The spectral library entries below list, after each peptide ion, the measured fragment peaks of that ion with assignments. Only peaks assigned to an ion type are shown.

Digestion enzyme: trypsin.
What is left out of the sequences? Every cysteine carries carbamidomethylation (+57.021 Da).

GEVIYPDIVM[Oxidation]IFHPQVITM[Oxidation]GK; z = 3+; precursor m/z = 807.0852
110.071 7 H immonium
120.081 18 F immonium
129.102 18 y1-H2O+
136.076 31 Y immonium
147.113 9 y1+
159.076 14 a2+
185.165 14 VI-CO internal
187.071 55 b2+
201.123 7 EV-CO internal
204.134 11 y2+
213.087 27 PD internal
213.159 9 VI internal
229.118 7 EV internal
249.160 13 IY-CO internal
258.145 12 a3+
277.154 9 IY internal
286.139 100 b3+
326.171 37 PDI internal
351.169 10 y3+
371.228 10 a4+
376.150 9 YPD internal
388.218 8 y4-CH4SO+
399.223 21 b4+
425.239 19 PDIV internal
452.216 17 y4+
461.240 7 VITM[Oxidation] internal
489.234 7 IYPD internal
565.302 7 y5+
717.365 12 y12++
766.901 11 y13++
823.445 7 y14++
825.482 22 y8-CH4SO+
889.480 44 y8+
897.484 22 y16-CH4SO++
929.481 33 y16++
962.543 8 y9-CH4SO+
979.014 7 y17-CH4SO++
1011.015 10 y17++
1026.537 17 y9+
1067.558 16 y18++
1369.728 9 y12-CH4SO+
1433.727 13 y12+
Chance of being right: 0.98

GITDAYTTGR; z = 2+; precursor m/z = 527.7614
136.076 100 Y immonium
143.118 96 a2+
158.092 9 y1-NH3+
171.113 38 b2+
175.119 24 y1+
244.165 66 a3+
288.118 14 TDA internal
316.162 8 y3-NH3+
333.188 12 y3+
434.236 37 y4+
597.298 55 y5+
668.335 74 y6+
783.362 48 y7+
884.410 69 y8+
Chance of being right: 0.99

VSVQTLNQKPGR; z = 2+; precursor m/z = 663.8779
101.071 6 Q immonium
159.113 19 a2+
169.097 6 b2-H2O+
175.119 15 y1+
187.108 35 b2+
197.128 7 TL-H2O internal
212.102 5 QT-H2O internal
215.139 29 TL internal
228.134 21 VQ internal
230.113 5 QT internal
232.140 6 y2+
243.110 5 NQ internal
268.165 29 b3-H2O+
315.165 12 SVQ internal
329.193 100 y3+
414.235 7 b4+
416.214 5 SVQT internal
457.292 19 y4+
497.272 8 b5-H2O+
512.288 21 y9-H2O++
512.781 30 y9-NH3++
521.293 21 y9++
561.822 7 y10-H2O++
570.827 35 y10++
585.346 21 y5+
605.335 7 y11-H2O++
605.831 7 y11-NH3++
610.359 4 b6-H2O+
614.343 32 y11++
654.873 14 precursor-H2O++
682.362 11 y6-NH3+
699.388 67 y6+
795.446 7 y7-NH3+
812.472 52 y7+
896.494 10 y8-NH3+
913.520 97 y8+
1023.566 7 y9-H2O+
1024.553 18 y9-NH3+
1041.578 55 y9+
1140.646 13 y10+
1227.677 5 y11+
Chance of being right: 0.99

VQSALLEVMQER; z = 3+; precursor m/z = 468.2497
102.055 26 E immonium
104.053 18 M immonium
158.092 10 y1-NH3+
175.119 43 y1+
211.107 7 b2-NH3+
228.134 17 b2+
254.149 8 SAL-H2O internal
272.160 25 SAL internal
287.134 14 y2-NH3+
304.161 12 y2+
368.192 12 b4-H2O+
385.243 9 SALL internal
386.202 9 b4+
400.219 10 QSAL internal
415.191 11 y3-NH3+
432.219 53 y3+
481.275 7 b5-H2O+
499.286 18 b5+
563.260 100 y4+
662.327 63 y5+
773.360 15 y6-H2O+
791.369 35 y6+
Chance of being right: 0.99